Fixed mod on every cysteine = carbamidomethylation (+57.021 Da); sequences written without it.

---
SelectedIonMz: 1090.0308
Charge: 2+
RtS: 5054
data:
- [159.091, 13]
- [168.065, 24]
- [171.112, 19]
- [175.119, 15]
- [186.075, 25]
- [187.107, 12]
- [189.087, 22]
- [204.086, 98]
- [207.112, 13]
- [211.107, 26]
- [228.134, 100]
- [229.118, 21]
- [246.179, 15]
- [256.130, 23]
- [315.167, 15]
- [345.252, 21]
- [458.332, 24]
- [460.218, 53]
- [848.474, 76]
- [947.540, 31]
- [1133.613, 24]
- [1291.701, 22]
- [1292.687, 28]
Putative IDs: {"VQSTNDGGESAWVSTSDIVVK": 0.90}
Molecular formula: C92H147N25O36
Explained intensity: 59%
Bond coverage: 9 of 20
Source protein: Titin isoform X1 (ttn.2, A0AC58GHF7)
Residues the ladder does not order: V1-Q2, T4-E9, S10-A11, S14-D17, V20-K21
Marked peaks:
- 246.18: y2 +VK
- 345.25: y3 +V
- 458.33: y4 +I
- 848.47: y8
- 947.54: y9 +V
- 1133.61: y10 +W
- 1291.70: y12 +SA
- 228.13: b2 +VQ
- 315.17: b3 +S
- 211.11: b2-NH3
- 187.11: int(VS)
- 189.09: int(ST)
- 229.12: int(DI)
- 159.09: immonium W

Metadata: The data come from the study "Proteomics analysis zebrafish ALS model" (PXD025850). In terms of species, the sample is from Danio rerio. The sample: material: whole larvae; time: 6 days post fertilization. Protease: trypsin. The mass spectrometer was Q Exactive.